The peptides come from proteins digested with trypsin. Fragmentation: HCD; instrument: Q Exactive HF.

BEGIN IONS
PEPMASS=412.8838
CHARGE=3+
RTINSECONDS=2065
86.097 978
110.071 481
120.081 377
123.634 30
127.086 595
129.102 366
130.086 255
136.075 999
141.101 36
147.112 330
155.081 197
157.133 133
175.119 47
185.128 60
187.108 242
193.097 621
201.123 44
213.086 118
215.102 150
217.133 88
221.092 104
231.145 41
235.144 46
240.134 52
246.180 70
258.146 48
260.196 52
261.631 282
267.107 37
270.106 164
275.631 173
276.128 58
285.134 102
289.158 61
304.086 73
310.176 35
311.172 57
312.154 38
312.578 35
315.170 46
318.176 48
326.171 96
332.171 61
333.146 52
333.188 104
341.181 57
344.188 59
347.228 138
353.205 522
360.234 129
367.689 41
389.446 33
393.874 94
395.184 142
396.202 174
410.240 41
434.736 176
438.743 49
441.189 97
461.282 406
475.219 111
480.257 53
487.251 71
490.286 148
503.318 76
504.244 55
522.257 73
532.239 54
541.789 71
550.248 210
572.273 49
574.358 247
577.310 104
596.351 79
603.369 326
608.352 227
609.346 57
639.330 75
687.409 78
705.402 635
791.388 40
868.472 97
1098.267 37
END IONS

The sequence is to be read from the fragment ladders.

The precursor is at m/z 412.8838, its charge is 3+, and its neutral mass is 1235.630 Da.

In the y series, reading runs from the C-terminus and begins at water plus a proton (19.018):
y1 147.112: +128.094 = K
y3 360.234: +213.122 = perhaps G + R, or N + V (order unknown)
y4 461.282: +101.048 = T
y5 608.352: +147.070 = F
y6 705.402: +97.050 = P
y7 868.472: +163.070 = Y
Interval from the last y ion to the full peptide (MH+): 368.16 = an open gap

b-ion series, N-terminus onward, starting at 1.007 (a proton):
b2 155.081: +154.074 = perhaps G + P (order unknown)
b3 270.106: +115.025 = D
b5 532.239: +262.133 = perhaps V + Y (order unknown)

The complement of y 868.472 lies 99.07 from b 270.106: V

These steps get as far as <gap 154.074>DVYPFT<gap 213.122>K, leaving the gaps open.

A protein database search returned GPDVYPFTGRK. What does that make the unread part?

154.074: GP, 154.074 by calculation
213.122: GR, 213.123 by calculation
Its calculated mass is 1235.630 Da, and the precursor gives 1235.630.

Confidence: near certain
Peak labels: 147.11 = y1; 360.23 = y3; 461.28 = y4; 231.15 = y4++; 608.35 = y5; 705.40 = y6; 353.21 = y6++; 868.47 = y7; 434.74 = y7++; 541.79 = y9++; 393.87 = y10+++; 155.08 = b2; 270.11 = b3; 532.24 = b5; 129.10 = y1-H2O; 130.09 = y1-NH3; 127.09 = a2; 504.24 = a5; 312.15 = PDV internal; 475.22 = PDVY internal; 572.27 = PDVYP internal; 120.08 = imm(F); 136.08 = imm(Y)
Probably co-isolated: HFQHLAGISVK, 3+, precursor 412.90. Ions: 246.18 = y2; 285.13 = b2; 503.32 = y5; 550.25 = b4; 574.36 = y6; 791.39 = b7